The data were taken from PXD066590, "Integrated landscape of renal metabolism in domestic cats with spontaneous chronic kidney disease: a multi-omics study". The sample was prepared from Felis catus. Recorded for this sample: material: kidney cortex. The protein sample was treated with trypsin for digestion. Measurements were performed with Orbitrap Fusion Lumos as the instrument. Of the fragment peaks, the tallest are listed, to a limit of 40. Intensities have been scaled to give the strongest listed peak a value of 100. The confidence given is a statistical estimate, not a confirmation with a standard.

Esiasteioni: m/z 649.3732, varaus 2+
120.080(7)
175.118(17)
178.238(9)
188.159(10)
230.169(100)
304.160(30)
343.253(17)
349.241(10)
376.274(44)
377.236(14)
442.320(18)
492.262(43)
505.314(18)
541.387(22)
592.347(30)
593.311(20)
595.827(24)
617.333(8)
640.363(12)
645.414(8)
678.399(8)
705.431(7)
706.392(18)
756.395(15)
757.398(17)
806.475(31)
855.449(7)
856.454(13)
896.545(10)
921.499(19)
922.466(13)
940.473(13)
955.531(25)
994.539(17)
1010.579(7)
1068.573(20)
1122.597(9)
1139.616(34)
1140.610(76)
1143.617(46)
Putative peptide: [+229.1629]-FDTISEK[+229.1629]
Confidence: 99%
Molecular formula: C53[13C]8H98N10[15N]2O18
Calculated mass: 1296.7331 Da
Precursor error: -1.0 ppm
Matched intensity: 46%
Observed mass: 1296.732 Da
Residues whose order the peaks leave open: none
Ion assignments:
120.080,Imm-F
230.169,tag ion
349.241,a1
376.274,y1
377.236,b1
492.262,b2
505.314,y2
592.347,y3
593.311,b3
640.363,parent-H2O++
678.399,a4
705.431,y4
706.392,b4
806.475,y5
921.499,y6
922.466,b6